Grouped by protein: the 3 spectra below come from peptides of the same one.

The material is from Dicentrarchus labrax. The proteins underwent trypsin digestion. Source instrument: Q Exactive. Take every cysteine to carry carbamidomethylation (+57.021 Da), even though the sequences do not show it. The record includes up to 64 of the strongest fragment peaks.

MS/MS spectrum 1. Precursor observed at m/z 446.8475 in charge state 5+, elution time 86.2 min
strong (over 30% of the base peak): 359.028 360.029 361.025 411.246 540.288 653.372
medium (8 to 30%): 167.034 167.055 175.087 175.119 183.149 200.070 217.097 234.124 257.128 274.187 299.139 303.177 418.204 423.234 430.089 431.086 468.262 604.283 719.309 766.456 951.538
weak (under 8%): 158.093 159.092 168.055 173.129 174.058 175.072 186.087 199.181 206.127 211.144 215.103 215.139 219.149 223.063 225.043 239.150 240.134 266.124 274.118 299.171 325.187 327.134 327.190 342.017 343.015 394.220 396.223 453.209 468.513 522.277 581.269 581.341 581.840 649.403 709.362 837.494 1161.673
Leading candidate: NFVDSLHQKPINAIIEHVR
Estimated confidence: 0.99
Fragment assignments: 158.093 -> y1-NH3, 175.119 -> y1, 206.127 -> y3^2, 234.124 -> a2, 274.187 -> y2, 299.171 -> INA internal, 325.187 -> PIN internal, 327.190 -> y5^2, 394.220 -> y3-NH3, 396.223 -> PINA internal, 411.246 -> y3, 453.209 -> DSLH internal, 522.277 -> y4-H2O, 540.288 -> y4, 581.341 -> y10^2, 581.840 -> y10^2 M+1, 653.372 -> y5, 766.456 -> y6, 837.494 -> y7, 951.538 -> y8, 1161.673 -> y10

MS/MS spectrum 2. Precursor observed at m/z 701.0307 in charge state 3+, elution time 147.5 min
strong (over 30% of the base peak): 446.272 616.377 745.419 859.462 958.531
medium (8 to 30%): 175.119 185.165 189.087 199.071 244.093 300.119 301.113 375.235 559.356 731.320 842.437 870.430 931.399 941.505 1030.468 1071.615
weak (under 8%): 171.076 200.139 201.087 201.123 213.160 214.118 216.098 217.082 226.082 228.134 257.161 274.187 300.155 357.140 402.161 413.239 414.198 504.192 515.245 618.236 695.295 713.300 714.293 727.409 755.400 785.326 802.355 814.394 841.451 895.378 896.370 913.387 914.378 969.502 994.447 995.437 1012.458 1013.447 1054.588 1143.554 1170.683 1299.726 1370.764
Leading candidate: DTTGENIAEVLVNEGLATVR
Estimated confidence: 0.99
Fragment assignments: 175.119 -> y1, 185.165 -> VL-CO internal, 189.087 -> a2, 199.071 -> b2-H2O, 200.139 -> NI-CO internal, 201.087 -> AE internal, 201.123 -> TV internal, 213.160 -> VL internal, 214.118 -> VN internal, 216.098 -> EN-CO internal, 217.082 -> b2, 226.082 -> EN-H2O internal, 228.134 -> NI internal, 244.093 -> EN internal, 257.161 -> y2-NH3, 274.187 -> y2, 300.119 -> b3-H2O, 300.155 -> AEV internal, 301.113 -> GEN internal, 357.140 -> b4-H2O, 375.235 -> y3, 402.161 -> TGEN internal, 413.239 -> IAEV internal, 414.198 -> GENI internal, 446.272 -> y4, 504.192 -> b5, 559.356 -> y5, 616.377 -> y6, 618.236 -> b6, 714.293 -> b7-NH3, 727.409 -> y7-H2O, 731.320 -> b7, 745.419 -> y7, 785.326 -> b8-NH3, 802.355 -> b8, 841.451 -> y8-H2O, 842.437 -> y8-NH3, 859.462 -> y8, 913.387 -> b9-H2O, 914.378 -> b9-NH3, 931.399 -> b9, 941.505 -> y9-NH3, 958.531 -> y9, 1012.458 -> b10-H2O, 1013.447 -> b10-NH3, 1030.468 -> b10, 1054.588 -> y10-NH3, 1071.615 -> y10, 1143.554 -> b11, 1170.683 -> y11, 1299.726 -> y12, 1370.764 -> y13

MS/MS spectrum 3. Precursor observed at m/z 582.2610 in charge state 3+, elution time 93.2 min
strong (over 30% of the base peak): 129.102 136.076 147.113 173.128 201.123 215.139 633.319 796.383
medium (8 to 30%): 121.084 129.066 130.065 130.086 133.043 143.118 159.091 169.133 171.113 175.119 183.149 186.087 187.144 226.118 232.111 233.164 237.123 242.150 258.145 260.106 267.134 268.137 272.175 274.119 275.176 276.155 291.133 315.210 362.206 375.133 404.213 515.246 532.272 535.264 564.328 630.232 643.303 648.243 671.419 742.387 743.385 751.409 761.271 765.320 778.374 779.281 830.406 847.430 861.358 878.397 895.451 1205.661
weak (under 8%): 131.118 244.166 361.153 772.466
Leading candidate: CVDWSMAVYTQGAEK
Estimated confidence: 0.99
Fragment assignments: 129.066 -> GA internal, 129.102 -> y1-H2O, 130.086 -> y1-NH3, 133.043 -> a1, 136.076 -> imm(Y), 143.118 -> AV-CO internal, 147.113 -> y1, 159.091 -> imm(W), 171.113 -> AV internal, 186.087 -> QG internal, 232.111 -> a2, 258.145 -> y2-H2O, 260.106 -> b2, 274.119 -> WS internal, 276.155 -> y2, 375.133 -> b3, 404.213 -> y4, 515.246 -> y5-NH3, 532.272 -> y5, 630.232 -> b5-H2O, 633.319 -> y6, 648.243 -> b5, 761.271 -> b6-H2O, 778.374 -> y7-H2O, 779.281 -> b6, 796.383 -> y7, 895.451 -> y8

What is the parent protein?
Staphylococcal nuclease domain-containing protein (snd1, A0A8C4P0P1).

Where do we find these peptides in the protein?
DTTGENIAEVLVNEGLATVR (238-257), NFVDSLHQKPINAIIEHVR (307-325), CVDWSMAVYTQGAEK (418-432).

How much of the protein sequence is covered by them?
54 of 1033 residues, which is 5%.